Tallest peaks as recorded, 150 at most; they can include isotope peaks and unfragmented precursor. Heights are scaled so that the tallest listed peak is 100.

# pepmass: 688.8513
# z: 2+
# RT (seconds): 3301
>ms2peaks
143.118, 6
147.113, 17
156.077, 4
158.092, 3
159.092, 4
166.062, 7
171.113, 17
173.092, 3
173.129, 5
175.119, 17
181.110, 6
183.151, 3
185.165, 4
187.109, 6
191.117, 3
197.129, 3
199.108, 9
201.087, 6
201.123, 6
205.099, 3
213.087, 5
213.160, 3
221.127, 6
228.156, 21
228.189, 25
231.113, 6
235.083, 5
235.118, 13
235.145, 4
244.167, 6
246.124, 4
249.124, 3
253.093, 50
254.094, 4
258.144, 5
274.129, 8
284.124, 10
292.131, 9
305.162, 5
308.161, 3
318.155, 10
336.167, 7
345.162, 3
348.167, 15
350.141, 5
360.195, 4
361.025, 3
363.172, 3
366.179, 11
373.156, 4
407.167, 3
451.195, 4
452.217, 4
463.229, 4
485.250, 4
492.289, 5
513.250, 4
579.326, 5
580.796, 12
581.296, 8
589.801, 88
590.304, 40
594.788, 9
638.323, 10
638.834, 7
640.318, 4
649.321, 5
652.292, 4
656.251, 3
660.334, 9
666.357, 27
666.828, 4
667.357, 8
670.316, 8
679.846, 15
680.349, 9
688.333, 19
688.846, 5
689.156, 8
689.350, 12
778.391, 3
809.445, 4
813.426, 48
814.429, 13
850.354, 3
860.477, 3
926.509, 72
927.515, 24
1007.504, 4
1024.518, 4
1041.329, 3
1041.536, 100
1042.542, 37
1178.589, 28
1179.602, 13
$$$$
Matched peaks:
  158.092 y1-NH3
  171.113 a2
  175.119 y1
  199.108 b2
  235.118 int. PH
  253.093 int. HD
  254.094 int. HD isotope
  258.144 int. SGL
  305.162 y2-NH3
  318.155 b3-H2O
  336.167 b3
  366.179 int. HDL
  451.195 b4
  463.229 int. PHDL
  492.289 y4
  579.326 y5
  580.796 y10-H2O++
  581.296 y10-H2O++ isotope
  589.801 y10++
  590.304 y10++ isotope
  638.323 y11++
  666.357 y6
  667.357 y6 isotope
  679.846 p-H2O++
  680.349 p-H2O++ isotope
  813.426 y7
  814.429 y7 isotope
  926.509 y8
  927.515 y8 isotope
  1024.518 y9-NH3
  1041.536 y9
  1042.542 y9 isotope
  1178.589 y10
  1179.602 y10 isotope
Candidate: TPHDLFSSGLFR, probability 0.99
PTMs: none
Formula: C63H93N17O18
Explained intensity: 66%
Cleavages seen: 9 of 11
Precursor neutral mass: 1375.688 Da
Residues the ladder does not order: G9-F11

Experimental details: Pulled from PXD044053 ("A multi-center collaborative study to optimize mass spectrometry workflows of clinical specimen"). The sample material stems from Homo sapiens. Pooled plasma or CSF digested with lab-specific protocols (in-gel, in-solution, SP3, PreOmics kits; trypsin or LysC-trypsin), iRT peptides spiked; nano/micro-flow LC on Orbitrap (Exploris, Q Exactive HF/HF-X) or timsTOF, DDA and DIA, ten replicates per setup. Protein cleavage by trypsin. Fragmentation method: HCD.